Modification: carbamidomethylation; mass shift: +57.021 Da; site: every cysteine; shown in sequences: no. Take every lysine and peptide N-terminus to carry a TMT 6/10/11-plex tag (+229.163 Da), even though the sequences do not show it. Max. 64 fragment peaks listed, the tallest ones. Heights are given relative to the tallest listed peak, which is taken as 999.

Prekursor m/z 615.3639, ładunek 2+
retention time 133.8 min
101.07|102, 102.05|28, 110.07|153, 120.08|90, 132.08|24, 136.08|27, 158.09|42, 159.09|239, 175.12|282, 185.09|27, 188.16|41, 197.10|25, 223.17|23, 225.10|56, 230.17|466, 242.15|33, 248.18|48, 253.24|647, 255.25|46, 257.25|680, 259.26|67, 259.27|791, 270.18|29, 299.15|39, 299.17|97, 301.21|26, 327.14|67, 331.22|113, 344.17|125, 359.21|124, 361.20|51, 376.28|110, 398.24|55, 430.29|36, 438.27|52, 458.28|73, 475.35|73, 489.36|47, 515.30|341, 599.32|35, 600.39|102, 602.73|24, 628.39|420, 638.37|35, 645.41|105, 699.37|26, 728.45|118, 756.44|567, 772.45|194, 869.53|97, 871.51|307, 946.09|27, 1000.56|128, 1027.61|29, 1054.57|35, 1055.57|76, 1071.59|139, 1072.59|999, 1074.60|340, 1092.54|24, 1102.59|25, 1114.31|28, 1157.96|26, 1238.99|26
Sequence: EVGLQIWR - 0.99
PTMs: only the fixed ones
Theoretical neutral mass: 1228.7131 Da
Matched intensity: 43%
Bonds covered: 7 of 7
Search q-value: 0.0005
Protein: Actin-modulator (MGAL_10B092197A, A0A8B6E885)
Residues: 45-52
Residues whose order the peaks leave open: none
Marked peaks:
175.12,y1
361.20,y2
772.45,y6
871.51,y7
359.21,b1
458.28,b2
515.30,b3
628.39,b4
756.44,b5
869.53,b6
158.09,y1-NH3
344.17,y2-NH3
331.22,a1
430.29,a2
600.39,a4
728.45,a5
270.18,internal VGL
299.17,internal GLQ
398.24,internal VGLQ
101.07,Q immonium
102.05,E immonium
159.09,W immonium
230.17,tag ion

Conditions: The sample under study is from Mytilus galloprovincialis. Proteolytic enzyme: trypsin. The instrument in this experiment was LTQ Orbitrap Elite.